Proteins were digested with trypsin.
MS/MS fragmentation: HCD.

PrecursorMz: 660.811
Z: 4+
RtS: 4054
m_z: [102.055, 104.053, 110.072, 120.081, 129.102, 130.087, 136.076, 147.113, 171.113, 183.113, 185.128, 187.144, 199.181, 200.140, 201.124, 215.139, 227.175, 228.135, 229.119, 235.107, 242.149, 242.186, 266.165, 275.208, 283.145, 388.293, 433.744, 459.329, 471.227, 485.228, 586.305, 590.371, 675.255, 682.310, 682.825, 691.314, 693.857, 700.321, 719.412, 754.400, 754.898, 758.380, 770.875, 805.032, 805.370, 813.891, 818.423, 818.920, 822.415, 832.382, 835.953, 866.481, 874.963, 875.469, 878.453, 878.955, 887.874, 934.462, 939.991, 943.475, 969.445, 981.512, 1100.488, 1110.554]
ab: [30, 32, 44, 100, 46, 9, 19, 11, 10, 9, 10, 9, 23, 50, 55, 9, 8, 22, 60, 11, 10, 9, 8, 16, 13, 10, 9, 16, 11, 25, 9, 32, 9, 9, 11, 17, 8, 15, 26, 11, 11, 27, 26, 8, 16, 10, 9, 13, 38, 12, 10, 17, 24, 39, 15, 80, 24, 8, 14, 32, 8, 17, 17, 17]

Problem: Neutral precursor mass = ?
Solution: Neutral mass = 4 × (m/z − 1.00728) = 2639.215 Da.

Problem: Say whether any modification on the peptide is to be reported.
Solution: None.

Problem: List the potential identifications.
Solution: NLSKEEMHMPTTMEDFEMALKK
Probability correct: 99%

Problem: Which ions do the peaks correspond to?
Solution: Imm-E at 102.06, Imm-M at 104.05, Imm-H at 110.07, Imm-F at 120.08, y1-H2O at 129.10, y1-NH3 at 130.09, y1 at 147.11, int(LS-H2O) at 183.11, int(AL) at 185.13, a2 at 200.14, int(LS) at 201.12, b2 at 228.14, int(LK) at 242.19, y2 at 275.21, y3 at 388.29, y7++ at 433.74, y4 at 459.33, b8++ at 485.23, y5 at 590.37, b12-H2O++ at 691.31, b12++ at 700.32, y6 at 719.41, y13++ at 770.88, y20+++ at 805.03, y20+++ M+1 at 805.37, b7 at 832.38, y7 at 866.48, b15++ at 887.87, b8 at 969.45, y8 at 981.51, b9 at 1100.49, y9 at 1110.55